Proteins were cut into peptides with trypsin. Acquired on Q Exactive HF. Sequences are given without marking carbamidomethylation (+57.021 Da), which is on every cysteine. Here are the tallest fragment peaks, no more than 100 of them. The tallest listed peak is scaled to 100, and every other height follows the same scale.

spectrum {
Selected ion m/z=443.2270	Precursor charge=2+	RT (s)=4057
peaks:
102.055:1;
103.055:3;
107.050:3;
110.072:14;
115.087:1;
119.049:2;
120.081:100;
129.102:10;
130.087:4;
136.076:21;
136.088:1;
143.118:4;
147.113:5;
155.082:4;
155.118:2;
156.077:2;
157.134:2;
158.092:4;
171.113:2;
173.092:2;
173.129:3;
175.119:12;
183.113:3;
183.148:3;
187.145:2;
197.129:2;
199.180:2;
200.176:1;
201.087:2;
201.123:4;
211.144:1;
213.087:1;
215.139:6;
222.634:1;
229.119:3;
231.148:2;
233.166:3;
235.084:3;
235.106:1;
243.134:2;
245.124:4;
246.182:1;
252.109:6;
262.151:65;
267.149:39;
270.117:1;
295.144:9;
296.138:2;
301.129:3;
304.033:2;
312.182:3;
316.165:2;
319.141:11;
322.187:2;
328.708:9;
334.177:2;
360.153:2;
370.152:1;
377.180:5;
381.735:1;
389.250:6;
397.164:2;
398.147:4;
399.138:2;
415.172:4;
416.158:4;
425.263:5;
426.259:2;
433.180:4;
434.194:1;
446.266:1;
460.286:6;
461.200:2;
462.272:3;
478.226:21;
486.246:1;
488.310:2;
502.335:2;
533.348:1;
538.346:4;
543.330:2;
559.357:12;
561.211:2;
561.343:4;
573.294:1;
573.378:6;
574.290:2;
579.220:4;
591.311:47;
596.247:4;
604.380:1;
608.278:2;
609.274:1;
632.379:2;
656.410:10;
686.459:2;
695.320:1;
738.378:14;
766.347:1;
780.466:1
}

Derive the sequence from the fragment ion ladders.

Since the precursor at m/z 443.2270 has charge 2+, its neutral mass is 884.439 Da.

y ladder, starting at 19.018 for water plus a proton, read from the C-terminus:
y1 175.119: +156.101 = R
y2 262.151: +87.032 = S
y3 377.180: +115.029 = D
y4 478.226: +101.046 = T
y5 591.311: +113.085 = L/I
y6 738.378: +147.067 = F
Spacing between the final y ion and MH+: 147.07 = F

Match = FFITDSR, mass (calc.) = 884.439 Da. Caveat: nothing in these steps tells L from I.

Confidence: firm, 99%
Identified fragments: {"120.081": "imm F", "158.092": "y1-17", "175.119": "y1", "187.145": "int IT-28", "197.129": "int IT-18", "215.139": "int IT", "245.124": "y2-17", "262.151": "y2", "267.149": "a2", "295.144": "b2", "360.153": "y3-17", "377.180": "y3", "461.200": "y4-17", "478.226": "y4", "574.290": "y5-17", "591.311": "y5", "738.378": "y6"}